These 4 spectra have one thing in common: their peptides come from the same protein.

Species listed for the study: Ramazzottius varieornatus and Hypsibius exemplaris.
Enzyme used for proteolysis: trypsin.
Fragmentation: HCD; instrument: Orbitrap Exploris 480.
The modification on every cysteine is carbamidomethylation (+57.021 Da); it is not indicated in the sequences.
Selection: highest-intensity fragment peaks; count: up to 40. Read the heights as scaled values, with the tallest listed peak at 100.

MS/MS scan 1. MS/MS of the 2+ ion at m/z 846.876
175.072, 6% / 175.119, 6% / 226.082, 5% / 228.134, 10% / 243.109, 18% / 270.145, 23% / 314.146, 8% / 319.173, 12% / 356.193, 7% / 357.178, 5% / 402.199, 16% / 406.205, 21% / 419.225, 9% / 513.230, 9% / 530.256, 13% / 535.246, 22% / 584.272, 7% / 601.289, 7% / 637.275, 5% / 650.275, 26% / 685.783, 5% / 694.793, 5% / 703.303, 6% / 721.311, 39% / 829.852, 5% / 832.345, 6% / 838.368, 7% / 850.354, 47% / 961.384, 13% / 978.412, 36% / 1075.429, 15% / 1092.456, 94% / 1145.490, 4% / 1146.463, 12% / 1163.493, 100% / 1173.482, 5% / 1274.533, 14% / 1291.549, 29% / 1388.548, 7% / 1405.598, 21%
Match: SSLNQANQEADESGSR
Reliability: very strong
Peak identities:
- 175.072: b2
- 175.119: y1
- 228.134: internal LN
- 243.109: internal NQ
- 270.145: b3-H2O
- 314.146: internal NQA
- 319.173: y3
- 356.193: internal LNQ
- 402.199: b4
- 406.205: y4
- 513.230: b5-NH3
- 530.256: b5
- 535.246: y5
- 584.272: b6-NH3
- 601.289: b6
- 637.275: y12-H2O++
- 650.275: y6
- 694.793: y13-NH3++
- 703.303: y13++
- 721.311: y7
- 832.345: y8-H2O
- 838.368: prec-NH3++
- 850.354: y8
- 961.384: y9-NH3
- 978.412: y9
- 1075.429: y10-NH3
- 1092.456: y10
- 1145.490: y11-H2O
- 1146.463: y11-NH3
- 1163.493: y11
- 1274.533: y12-NH3
- 1291.549: y12
- 1405.598: y13

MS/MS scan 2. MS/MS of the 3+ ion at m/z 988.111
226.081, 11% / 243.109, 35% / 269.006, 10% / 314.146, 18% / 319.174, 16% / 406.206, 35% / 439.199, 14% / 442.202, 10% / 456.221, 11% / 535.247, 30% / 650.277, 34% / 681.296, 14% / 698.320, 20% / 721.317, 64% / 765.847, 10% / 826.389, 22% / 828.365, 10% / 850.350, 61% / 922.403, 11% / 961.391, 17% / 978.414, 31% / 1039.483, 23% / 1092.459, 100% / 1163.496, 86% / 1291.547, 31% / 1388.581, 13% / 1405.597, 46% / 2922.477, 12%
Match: GQGAAAGNAGAGGVGSSSSLNQANQEADESGSR
Reliability: very strong
Peak identities:
- 226.081: b3-NH3
- 243.109: b3
- 314.146: b4
- 319.174: y3
- 406.206: y4
- 439.199: b6-NH3
- 442.202: internal QANQ
- 456.221: b6
- 535.247: y5
- 650.277: y6
- 681.296: b9-NH3
- 698.320: b9
- 721.317: y7
- 826.389: b11
- 850.350: y8
- 922.403: b13-H2O
- 961.391: y9-NH3
- 978.414: y9
- 1039.483: b14
- 1092.459: y10
- 1163.496: y11
- 1291.547: y12
- 1388.581: y13-NH3
- 1405.597: y13

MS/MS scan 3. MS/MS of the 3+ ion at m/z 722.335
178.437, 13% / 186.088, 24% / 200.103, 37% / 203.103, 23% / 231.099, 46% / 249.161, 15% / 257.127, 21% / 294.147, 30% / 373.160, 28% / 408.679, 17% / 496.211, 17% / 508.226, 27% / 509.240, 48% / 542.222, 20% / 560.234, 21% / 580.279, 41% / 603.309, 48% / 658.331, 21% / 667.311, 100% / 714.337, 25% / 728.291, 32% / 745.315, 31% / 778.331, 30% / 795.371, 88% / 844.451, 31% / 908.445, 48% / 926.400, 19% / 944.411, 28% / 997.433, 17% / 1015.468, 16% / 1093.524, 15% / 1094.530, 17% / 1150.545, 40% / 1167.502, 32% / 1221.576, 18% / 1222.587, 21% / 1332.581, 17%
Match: TEGSNAGGAAQAGGQLQSASQM[+15.9949]K
Reliability: very strong
Peak identities:
- 186.088: internal NA
- 200.103: internal AQ
- 203.103: a2
- 231.099: b2
- 257.127: internal QAG
- 294.147: y2
- 509.240: y4
- 542.222: b6-H2O
- 560.234: b6
- 580.279: y5
- 603.309: y6-CH4SO
- 667.311: y6
- 728.291: b9-NH3
- 745.315: b9
- 795.371: y7
- 844.451: y8-CH4SO
- 908.445: y8
- 926.400: b11-H2O
- 944.411: b11
- 997.433: b12-H2O

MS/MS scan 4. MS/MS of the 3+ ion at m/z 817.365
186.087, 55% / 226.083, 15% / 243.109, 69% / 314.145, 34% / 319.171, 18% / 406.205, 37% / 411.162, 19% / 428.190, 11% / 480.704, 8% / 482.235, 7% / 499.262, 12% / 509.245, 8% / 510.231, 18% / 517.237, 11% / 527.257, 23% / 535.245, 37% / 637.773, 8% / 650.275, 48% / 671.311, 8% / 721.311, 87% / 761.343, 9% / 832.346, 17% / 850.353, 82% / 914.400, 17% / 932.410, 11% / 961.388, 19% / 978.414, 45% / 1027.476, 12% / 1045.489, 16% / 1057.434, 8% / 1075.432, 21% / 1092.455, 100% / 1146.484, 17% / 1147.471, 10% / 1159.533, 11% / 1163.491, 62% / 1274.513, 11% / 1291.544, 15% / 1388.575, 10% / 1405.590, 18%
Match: NAGAGGVGSSSSLNQANQEADESGSR
Reliability: very strong
Peak identities:
- 186.087: b2
- 226.083: b3-NH3
- 243.109: b3
- 314.145: b4
- 319.171: y3
- 406.205: y4
- 411.162: b6-NH3
- 428.190: b6
- 480.704: y9-H2O++
- 499.262: a7
- 509.245: b7-H2O
- 510.231: b7-NH3
- 517.237: y5-H2O
- 527.257: b7
- 535.245: y5
- 637.773: y12-NH3++
- 650.275: y6
- 671.311: b9
- 721.311: y7
- 832.346: y8-H2O
- 850.353: y8
- 914.400: b12-H2O
- 932.410: b12
- 961.388: y9-NH3
- 978.414: y9
- 1027.476: b13-H2O
- 1045.489: b13
- 1075.432: y10-NH3
- 1092.455: y10
- 1159.533: b14
- 1163.491: y11
- 1274.513: y12-NH3
- 1291.544: y12
- 1388.575: y13-NH3
- 1405.590: y13

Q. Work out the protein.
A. Uncharacterized protein (RvY_08490-2, A0A1D1VF63, Ramazzottius varieornatus).

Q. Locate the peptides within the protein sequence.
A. GQGAAAGNAGAGGVGSSSSLNQANQEADESGSR (41-73), NAGAGGVGSSSSLNQANQEADESGSR (48-73), SSLNQANQEADESGSR (58-73), TEGSNAGGAAQAGGQLQSASQMK (85-107).

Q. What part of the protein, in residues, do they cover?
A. 14%, that is 56 of 392 residues.